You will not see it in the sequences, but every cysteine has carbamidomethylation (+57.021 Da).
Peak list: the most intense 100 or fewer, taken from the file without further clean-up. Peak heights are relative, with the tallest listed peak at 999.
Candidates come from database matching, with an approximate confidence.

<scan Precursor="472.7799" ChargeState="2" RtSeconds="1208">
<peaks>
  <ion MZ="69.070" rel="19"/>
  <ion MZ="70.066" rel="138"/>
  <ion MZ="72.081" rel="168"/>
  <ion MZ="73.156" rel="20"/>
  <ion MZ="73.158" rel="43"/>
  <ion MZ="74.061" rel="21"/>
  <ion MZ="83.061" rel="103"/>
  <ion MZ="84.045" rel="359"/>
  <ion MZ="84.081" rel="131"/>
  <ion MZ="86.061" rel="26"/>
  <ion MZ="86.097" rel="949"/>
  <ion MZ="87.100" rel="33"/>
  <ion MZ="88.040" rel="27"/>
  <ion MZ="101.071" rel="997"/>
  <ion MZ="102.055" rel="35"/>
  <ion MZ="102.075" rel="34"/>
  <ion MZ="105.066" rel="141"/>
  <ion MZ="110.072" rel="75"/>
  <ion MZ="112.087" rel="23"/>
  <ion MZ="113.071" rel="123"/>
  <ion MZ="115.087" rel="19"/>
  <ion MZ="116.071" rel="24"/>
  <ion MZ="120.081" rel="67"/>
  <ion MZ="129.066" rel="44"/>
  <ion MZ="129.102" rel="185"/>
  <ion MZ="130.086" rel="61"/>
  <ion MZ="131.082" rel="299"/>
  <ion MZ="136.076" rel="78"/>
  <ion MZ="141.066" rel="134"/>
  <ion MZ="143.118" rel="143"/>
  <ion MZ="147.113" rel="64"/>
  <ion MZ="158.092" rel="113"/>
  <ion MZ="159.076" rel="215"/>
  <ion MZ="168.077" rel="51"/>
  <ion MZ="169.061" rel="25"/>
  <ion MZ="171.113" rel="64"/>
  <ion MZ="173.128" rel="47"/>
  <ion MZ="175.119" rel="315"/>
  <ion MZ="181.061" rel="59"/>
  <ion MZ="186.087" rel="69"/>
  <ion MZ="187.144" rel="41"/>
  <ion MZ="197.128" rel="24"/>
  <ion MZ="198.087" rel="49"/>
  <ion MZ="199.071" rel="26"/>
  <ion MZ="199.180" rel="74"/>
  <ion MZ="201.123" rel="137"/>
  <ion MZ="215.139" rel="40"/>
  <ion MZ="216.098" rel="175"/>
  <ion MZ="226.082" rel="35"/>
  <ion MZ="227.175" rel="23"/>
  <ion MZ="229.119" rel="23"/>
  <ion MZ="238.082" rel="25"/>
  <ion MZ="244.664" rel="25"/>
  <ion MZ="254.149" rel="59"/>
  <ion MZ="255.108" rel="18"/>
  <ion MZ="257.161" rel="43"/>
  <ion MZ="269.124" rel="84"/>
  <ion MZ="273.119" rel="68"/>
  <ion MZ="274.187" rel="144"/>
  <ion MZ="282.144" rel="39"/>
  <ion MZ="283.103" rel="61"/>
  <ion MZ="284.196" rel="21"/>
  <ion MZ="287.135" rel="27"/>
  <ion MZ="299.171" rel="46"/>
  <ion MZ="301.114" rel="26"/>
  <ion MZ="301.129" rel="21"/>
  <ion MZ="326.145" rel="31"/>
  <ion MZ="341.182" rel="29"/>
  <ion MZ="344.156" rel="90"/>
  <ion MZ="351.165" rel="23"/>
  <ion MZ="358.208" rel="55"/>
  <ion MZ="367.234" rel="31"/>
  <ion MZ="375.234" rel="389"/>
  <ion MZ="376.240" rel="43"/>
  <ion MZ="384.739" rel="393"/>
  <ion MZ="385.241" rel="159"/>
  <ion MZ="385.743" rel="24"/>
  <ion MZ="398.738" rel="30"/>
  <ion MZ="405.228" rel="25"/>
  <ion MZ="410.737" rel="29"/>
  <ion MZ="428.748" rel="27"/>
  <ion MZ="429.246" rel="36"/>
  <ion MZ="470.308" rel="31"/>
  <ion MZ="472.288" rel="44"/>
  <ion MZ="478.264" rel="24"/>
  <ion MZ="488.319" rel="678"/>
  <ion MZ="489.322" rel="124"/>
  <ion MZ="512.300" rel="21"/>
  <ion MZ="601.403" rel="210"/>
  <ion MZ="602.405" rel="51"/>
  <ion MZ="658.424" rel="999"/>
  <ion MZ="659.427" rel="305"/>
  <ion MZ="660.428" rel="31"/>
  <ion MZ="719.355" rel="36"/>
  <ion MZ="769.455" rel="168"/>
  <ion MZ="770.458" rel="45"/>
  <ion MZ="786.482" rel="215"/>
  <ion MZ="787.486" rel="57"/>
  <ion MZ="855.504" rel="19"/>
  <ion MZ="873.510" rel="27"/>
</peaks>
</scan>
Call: ASQGILTVR
Match confidence: 99%
Modified residues: none; Calculated mass: 943.5451 Da; Backbone bonds with an ion: 8 of 8; Observed mass: 943.545 Da
What each peak is: y1 = 175.119; y2 = 274.187; y3 = 375.234; y4 = 488.319; y4++ = 244.664; y5 = 601.403; y6 = 658.424; y7 = 786.482; y8 = 873.510; b2 = 159.076; b3 = 287.135; b4 = 344.156; y1-NH3 = 158.092; y2-NH3 = 257.161; y3-NH3 = 358.208; y4-H2O = 470.308; y7-NH3 = 769.455; y7-H2O++ = 384.739; y8-H2O = 855.504; y8-NH3++ = 428.748; b2-H2O = 141.066; b3-H2O = 269.124; b4-H2O = 326.145; a2 = 131.082; int GI-CO = 143.118; int GI = 171.113; int TV-CO = 173.128; int QG = 186.087; int LT-CO = 187.144; int LT-H2O = 197.128; int SQ-H2O = 198.087; int IL-CO = 199.180; int TV = 201.123; int LT = 215.139; int SQ = 216.098; int IL = 227.175; int SQG-H2O = 255.108; int SQG = 273.119; int GIL = 284.196; int QGI = 299.171; int GILT = 385.241; immonium V = 72.081; immonium T = 74.061; immonium Q-NH3 = 84.045; immonium L/I = 86.097; immonium Q = 101.071; immonium R-NH3 = 112.087; immonium L/I iso1 = 87.100; immonium Q iso1 = 102.075; y3 iso1 = 376.240; y4 iso1 = 489.322; y5 iso1 = 602.405; y6 iso1 = 659.427; y6 iso2 = 660.428; y7-NH3 iso1 = 770.458; y7 iso1 = 787.486

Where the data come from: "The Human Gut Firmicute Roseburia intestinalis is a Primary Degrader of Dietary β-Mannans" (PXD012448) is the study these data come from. The analysed material came from Roseburia intestinalis L1-82. Experimental condition: strain: L1-82; genome: PRJNA30005; medium: YCFA with 0.5% glucose; time: mid-exponential phase. Proteolytic enzyme: trypsin. The fragmentation method was HCD, and the measurements were made on Q Exactive.